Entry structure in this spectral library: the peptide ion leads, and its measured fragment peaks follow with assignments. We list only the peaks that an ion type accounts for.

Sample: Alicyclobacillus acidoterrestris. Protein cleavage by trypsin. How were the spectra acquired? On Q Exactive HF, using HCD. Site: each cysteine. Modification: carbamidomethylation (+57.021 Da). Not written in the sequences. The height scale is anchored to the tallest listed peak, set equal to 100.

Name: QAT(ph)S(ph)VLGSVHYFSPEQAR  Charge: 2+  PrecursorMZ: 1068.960
110.07 12 immonium H
136.08 13 immonium Y
175.12 30 y1+
240.13 13 int. LGS-H2O
258.14 13 int. LGS
600.31 50 y5+
687.34 48 y6+
689.33 22 y12++
745.87 23 y13++
834.41 72 y7+
997.48 78 y8+
1060.45 22 parent-NH3++
1134.53 100 y9+
1233.60 31 y10+
1320.63 25 y11+
1359.65 14 y12-H2O+
1377.65 73 y12+
1490.73 44 y13+
Certainty: 99%

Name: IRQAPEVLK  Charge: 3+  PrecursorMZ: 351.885
101.07 5 immonium Q
129.10 49 y1-H2O+
130.09 46 y1-NH3+
147.11 73 y1+
185.17 13 int. VL-CO
199.11 26 int. PE-CO
199.63 20 b3++
201.12 18 int. EV-CO
213.16 5 int. VL
227.10 85 int. PE
229.12 12 int. EV
242.19 7 y2-H2O+
253.17 83 b2-NH3+
257.17 5 int. RQ-CO
260.20 53 y2+
262.15 5 y7+++
270.19 73 b2+
284.18 7 y5-H2O++
285.17 10 int. RQ
293.18 14 y5++
308.16 4 int. PEV-H2O
326.17 58 int. PEV
356.20 4 int. RQA
359.27 24 y3+
370.26 32 a3+
381.22 9 b3-NH3+
398.25 100 b3+
439.26 8 int. PEVL
441.29 74 a4+
452.26 17 b4-NH3+
469.29 72 b4+
488.31 23 y4+
585.36 29 y5+
667.39 9 a6+
695.38 15 b6+
Certainty: 99%